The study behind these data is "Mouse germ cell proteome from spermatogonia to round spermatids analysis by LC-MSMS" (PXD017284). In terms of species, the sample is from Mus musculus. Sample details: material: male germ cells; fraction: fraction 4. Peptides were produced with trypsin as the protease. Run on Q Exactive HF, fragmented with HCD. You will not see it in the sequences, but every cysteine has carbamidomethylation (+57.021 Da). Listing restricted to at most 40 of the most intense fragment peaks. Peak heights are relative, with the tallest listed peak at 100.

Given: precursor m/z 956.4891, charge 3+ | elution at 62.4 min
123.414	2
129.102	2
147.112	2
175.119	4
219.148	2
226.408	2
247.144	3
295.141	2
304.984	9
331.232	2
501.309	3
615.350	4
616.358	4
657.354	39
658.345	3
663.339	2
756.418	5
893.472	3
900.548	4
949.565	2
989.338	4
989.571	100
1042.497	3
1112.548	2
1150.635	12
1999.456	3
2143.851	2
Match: no confident match
Neutral mass: 2866.445 Da